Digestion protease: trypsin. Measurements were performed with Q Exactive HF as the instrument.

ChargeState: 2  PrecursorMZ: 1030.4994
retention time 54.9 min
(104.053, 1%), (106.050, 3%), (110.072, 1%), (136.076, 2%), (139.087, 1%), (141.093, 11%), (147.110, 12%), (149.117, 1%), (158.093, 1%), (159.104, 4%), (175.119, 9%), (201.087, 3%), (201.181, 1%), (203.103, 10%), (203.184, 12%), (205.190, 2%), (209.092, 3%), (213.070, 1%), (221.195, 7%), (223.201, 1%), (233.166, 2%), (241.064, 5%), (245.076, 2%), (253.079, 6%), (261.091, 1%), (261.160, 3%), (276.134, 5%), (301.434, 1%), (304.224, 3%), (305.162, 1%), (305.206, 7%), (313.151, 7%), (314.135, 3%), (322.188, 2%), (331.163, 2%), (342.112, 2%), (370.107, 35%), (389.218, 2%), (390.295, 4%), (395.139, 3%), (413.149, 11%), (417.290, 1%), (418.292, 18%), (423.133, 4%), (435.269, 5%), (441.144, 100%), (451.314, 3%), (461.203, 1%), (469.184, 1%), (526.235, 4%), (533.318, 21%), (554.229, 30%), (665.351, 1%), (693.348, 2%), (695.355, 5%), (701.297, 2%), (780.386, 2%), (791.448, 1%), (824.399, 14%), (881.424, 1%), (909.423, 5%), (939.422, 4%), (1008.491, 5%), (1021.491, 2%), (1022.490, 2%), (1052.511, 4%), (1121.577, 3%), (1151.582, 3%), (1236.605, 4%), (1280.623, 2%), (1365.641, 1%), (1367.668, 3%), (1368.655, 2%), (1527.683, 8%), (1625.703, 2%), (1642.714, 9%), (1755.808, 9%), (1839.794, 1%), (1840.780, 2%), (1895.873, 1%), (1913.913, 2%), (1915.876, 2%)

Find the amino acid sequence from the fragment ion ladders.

The precursor appears at m/z 1030.4994 with charge 2+; its neutral mass is 2058.984 Da.

y ladder from the C-terminus, baseline water + proton = 19.018:
y1 175.119: +156.101 = R
y2 322.188: +147.069 = F
y3 435.269: +113.081 = L/I
y5 695.355: +260.086 = possibly E + M
y6 824.399: +129.044 = E
y7 939.422: +115.023 = D
y8 1052.511: +113.089 = L/I
y9 1151.582: +99.071 = V
y10 1280.623: +129.041 = E
y11 1367.668: +87.045 = S
y12 1527.683: +160.015 = C(+57.02)
y13 1642.714: +115.031 = D
Step from the final y ion to the whole peptide (MH+): 417.28 = L/I with the terminal +304.21

b ions, from the N-terminus, starting at a proton (1.007):
b1 418.292: +417.285 = L/I with the terminal +304.21
b2 533.318: +115.026 = D
b3 693.348: +160.030 = C(+57.02)
b4 780.386: +87.038 = S
b5 909.423: +129.037 = E
b6 1008.491: +99.068 = V
b7 1121.577: +113.086 = L/I
b8 1236.605: +115.028 = D
b9 1365.641: +129.036 = E

That gives (+304.21)-LDC(+57.02)SEVLDE<260.086>LFR; these steps do not settle the rest. L stands for leucine or isoleucine, which have the same mass.

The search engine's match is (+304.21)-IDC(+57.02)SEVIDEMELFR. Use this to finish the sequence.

ME accounts for the 260.086 gap (calc. 260.083).
Peptide mass: 2058.991 Da (calculated).

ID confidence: 0.99
Ion assignments: [(533.318, "b2"), (418.292, "b1"), (824.399, "y6"), (175.119, "y1"), (1642.714, "y13"), (1527.683, "y12"), (695.355, "y5"), (435.269, "y3"), (909.423, "b5"), (1008.491, "b6"), (390.295, "a1"), (1052.511, "y8"), (939.422, "y7"), (1236.605, "b8"), (1151.582, "y9"), (1367.668, "y11"), (1121.577, "b7"), (693.348, "b3"), (1280.623, "y10"), (1021.491, "p-18^2"), (1625.703, "b11"), (322.188, "y2"), (780.386, "b4"), (305.162, "y2-17"), (1365.641, "b9"), (665.351, "a3"), (104.053, "M immonium"), (158.093, "y1-17"), (461.203, "y7-18^2")]